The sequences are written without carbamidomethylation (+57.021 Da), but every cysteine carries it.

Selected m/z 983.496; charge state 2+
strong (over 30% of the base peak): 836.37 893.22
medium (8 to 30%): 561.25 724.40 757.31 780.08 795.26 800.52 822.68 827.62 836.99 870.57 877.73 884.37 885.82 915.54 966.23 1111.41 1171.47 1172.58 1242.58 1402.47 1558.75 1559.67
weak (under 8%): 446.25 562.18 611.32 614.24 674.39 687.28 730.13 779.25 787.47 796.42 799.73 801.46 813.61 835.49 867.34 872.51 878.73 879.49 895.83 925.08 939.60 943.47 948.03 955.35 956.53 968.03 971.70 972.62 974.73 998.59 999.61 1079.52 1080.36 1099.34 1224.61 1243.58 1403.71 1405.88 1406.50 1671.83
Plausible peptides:
* DPYGKPVDIWACGVILY: uncertain, 50%
* DPYGKPVDLWACGVILY: uncertain, 50%
Mass alone cannot separate the I and L versions.
Measured neutral mass: 1964.977 Da
Fragment ions (first sequence):
mz,ion
561.25,b5
562.18,b5 13C
724.40,y6
757.31,b7
780.08,b14²⁺
795.26,y7
796.42,y7 13C
836.37,b15²⁺
872.51,b8
877.73,y15²⁺
893.22,b16²⁺
1171.47,b10
1172.58,b10 13C
1224.61,b11-H2O
1242.58,b11
1243.58,b11 13C
1402.47,b12
1405.88,y12
1558.75,b14
1559.67,b14 13C
1671.83,b15

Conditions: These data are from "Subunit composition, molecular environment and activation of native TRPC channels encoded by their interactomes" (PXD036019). Species listed for the study: Mus musculus and Rattus norvegicus. Conditions of this sample: material: brain plasma membrane-enriched fraction; extract: solubilised in ComplexioLyte CL-91. Proteolysis: trypsin. The fragment scans are low resolution (about ±0.5 m/z).